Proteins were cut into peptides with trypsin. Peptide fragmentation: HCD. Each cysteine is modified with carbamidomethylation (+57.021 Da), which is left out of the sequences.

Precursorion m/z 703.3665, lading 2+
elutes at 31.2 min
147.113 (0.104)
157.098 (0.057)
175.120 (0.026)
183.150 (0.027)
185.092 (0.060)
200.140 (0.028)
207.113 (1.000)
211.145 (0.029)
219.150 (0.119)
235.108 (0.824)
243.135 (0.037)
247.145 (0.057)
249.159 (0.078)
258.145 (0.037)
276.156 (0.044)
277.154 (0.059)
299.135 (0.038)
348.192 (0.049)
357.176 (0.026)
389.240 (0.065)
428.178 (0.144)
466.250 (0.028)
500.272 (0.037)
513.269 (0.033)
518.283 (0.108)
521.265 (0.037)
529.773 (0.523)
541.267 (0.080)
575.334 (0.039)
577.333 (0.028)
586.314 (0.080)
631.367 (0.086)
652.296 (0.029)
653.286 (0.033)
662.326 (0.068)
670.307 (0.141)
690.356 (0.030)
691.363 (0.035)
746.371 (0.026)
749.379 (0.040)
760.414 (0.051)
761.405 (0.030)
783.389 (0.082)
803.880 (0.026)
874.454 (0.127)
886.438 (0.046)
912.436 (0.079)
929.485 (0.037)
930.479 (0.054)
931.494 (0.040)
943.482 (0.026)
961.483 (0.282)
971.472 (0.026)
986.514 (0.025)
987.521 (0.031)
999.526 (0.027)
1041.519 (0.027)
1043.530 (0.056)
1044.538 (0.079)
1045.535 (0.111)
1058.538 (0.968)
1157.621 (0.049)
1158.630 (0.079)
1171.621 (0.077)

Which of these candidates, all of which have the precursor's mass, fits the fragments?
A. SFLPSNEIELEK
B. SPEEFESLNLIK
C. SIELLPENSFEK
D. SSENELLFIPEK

A
Count the b and y ions that match: 14 for A, 2 for B, 2 for C and 2 for D.

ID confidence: 0.99
Peak assignments: [(147.113, "y1"), (276.156, "y2"), (389.240, "y3"), (518.283, "y4"), (631.367, "y5"), (760.414, "y6"), (874.454, "y7"), (961.483, "y8"), (1058.538, "y9"), (529.773, "y9++"), (1171.621, "y10"), (586.314, "y10++"), (235.108, "b2"), (348.192, "b3"), (258.145, "y2-H2O"), (500.272, "y4-H2O"), (943.482, "y8-H2O"), (1041.519, "y9-NH3"), (521.265, "y9-NH3++"), (207.113, "a2"), (157.098, "int(PS-CO)"), (183.150, "int(LP-CO)"), (185.092, "int(PS)"), (211.145, "int(LP)"), (243.135, "int(EI)"), (299.135, "int(PSN)"), (357.176, "int(NEI)"), (428.178, "int(PSNE)"), (541.267, "int(PSNEI)"), (670.307, "int(PSNEIE)")]